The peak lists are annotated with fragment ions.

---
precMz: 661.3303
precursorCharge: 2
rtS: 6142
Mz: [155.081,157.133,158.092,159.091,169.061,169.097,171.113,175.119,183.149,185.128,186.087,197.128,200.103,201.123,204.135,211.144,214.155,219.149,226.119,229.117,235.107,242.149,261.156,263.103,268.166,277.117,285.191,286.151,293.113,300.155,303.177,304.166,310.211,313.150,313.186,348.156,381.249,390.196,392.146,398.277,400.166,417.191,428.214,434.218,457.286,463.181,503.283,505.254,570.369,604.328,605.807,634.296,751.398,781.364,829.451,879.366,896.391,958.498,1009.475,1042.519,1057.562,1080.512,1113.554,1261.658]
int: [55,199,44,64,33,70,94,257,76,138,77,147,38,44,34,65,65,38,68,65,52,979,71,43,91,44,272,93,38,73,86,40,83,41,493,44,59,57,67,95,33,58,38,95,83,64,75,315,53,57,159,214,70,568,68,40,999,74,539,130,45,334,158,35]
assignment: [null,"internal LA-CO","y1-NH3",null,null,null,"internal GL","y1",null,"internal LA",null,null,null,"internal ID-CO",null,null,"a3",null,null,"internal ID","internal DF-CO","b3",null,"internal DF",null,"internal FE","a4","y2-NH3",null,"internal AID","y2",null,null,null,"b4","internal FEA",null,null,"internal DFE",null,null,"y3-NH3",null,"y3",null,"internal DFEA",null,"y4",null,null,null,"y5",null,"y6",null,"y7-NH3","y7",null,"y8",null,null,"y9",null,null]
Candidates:
1. AGLAIDFEAMQR (confidence 99%)
Modified residues: none
Calculated monoisotopic mass: 1320.6496 Da
Intensity explained: 72%
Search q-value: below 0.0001
Species: Ruegeria pomeroyi
Measured neutral mass: 1320.646 Da
Probable co-eluting peptide: ANYEFVGFVEGSDIPGKR, 3+, precursor 662.33. Ions: b2 186.09, y4 457.29, y5 570.37, y8 829.45, y9 958.50, y10 1057.56, y12 1261.66

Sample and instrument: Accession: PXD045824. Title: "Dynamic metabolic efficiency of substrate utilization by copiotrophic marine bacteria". Organisms in this study: Alteromonas macleodii and Ruegeria pomeroyi DSS-3. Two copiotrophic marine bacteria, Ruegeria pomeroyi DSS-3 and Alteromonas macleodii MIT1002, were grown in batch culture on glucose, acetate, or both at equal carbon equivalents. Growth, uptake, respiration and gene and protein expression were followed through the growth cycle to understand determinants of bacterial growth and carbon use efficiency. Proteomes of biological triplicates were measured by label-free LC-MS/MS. Sample conditions: strain: DSS-3; material: cells; medium: acetate. Cleavage enzyme: trypsin. Which instrument? Orbitrap Fusion.